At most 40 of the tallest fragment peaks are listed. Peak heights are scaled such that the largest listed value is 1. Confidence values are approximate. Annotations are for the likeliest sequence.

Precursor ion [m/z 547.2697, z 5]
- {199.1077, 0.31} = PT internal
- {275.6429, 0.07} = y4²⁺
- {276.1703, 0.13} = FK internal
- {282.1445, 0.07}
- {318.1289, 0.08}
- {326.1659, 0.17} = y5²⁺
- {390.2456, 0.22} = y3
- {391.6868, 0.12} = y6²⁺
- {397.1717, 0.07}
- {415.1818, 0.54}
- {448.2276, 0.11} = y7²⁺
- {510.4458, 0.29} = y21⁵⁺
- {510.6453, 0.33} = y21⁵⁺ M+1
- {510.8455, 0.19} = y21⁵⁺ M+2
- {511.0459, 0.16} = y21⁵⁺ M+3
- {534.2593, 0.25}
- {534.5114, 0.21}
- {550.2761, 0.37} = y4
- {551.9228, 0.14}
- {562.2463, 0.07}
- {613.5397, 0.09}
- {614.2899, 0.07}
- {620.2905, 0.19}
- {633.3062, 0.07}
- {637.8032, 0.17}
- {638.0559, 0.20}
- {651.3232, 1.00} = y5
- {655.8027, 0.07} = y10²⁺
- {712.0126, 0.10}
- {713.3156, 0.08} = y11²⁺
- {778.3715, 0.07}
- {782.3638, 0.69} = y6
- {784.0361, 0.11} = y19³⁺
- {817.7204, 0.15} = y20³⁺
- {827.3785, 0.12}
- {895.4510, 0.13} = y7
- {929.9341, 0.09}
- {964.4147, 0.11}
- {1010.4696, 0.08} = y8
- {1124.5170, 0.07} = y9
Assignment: LAPTSDFKATFKDWNDLMTC(+57.02)SKR, probability 99%
Elemental formula: C120H186N32O37S2 | Monoisotopic mass: 2731.3098 Da | Matched intensity: 64% | Stretches of unproven order: L1-A2, S5-K12, S21-R23

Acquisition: The study covers Leishmania tarentolae and Trypanosoma cruzi cruzi. MS/MS acquired on Q Exactive.